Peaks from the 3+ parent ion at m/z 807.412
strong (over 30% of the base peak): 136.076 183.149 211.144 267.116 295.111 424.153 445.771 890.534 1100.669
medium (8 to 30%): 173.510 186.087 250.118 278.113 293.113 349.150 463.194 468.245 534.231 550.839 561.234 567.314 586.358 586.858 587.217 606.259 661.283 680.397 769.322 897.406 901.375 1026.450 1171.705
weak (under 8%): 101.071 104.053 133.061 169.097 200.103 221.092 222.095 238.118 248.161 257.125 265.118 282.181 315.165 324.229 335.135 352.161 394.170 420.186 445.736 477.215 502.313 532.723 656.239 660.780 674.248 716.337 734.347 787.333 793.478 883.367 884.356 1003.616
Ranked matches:
#1 MYEYSINYGQAPLPLLVGYTK (very high, 99%)
Mods: none
Molecular formula: C114H170N24O32S
Share of listed intensity explained: 87%
Bond coverage: 15 of 20
Source protein: Vitamin D-binding protein (GC, F6T0P6)
Residues: 174-194
Precursor neutral mass: 2419.214 Da
Peptide ends: one end was not made by the enzyme
Peak assignments: {"248.161": "y2", "468.245": "y4", "567.314": "y5", "680.397": "y6", "793.478": "y7", "890.534": "y8", "445.771": "y8^2", "1003.616": "y9", "502.313": "y9^2", "1100.669": "y10", "550.839": "y10^2", "1171.705": "y11", "586.358": "y11^2", "295.111": "b2", "424.153": "b3", "587.217": "b4", "674.248": "b5", "787.333": "b6", "901.375": "b7", "656.239": "b5-H2O", "769.322": "b6-H2O", "883.367": "b7-H2O", "884.356": "b7-NH3", "267.116": "a2", "169.097": "internal AP", "183.149": "internal PL-CO", "186.087": "internal GQ", "200.103": "internal QA", "211.144": "internal PL", "221.092": "internal YG", "250.118": "internal NY-CO", "257.125": "internal GQA", "265.118": "internal YT", "278.113": "internal NY", "282.181": "internal APL", "293.113": "internal YE", "315.165": "internal SIN", "324.229": "internal LPL", "335.135": "internal NYG", "349.150": "internal YGQ", "420.186": "internal YGQA", "463.194": "internal NYGQ", "101.071": "Imm-Q", "104.053": "Imm-M", "136.076": "Imm-Y", "586.858": "y11^2 isotope"}

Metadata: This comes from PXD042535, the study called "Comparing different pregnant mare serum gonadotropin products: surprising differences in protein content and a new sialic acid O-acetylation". The origin of the sample is Equus caballus. The sample: material: pregnant mare serum gonadotropin product; product: company C. The peptides come from proteins digested with trypsin. Instrument | Q Exactive.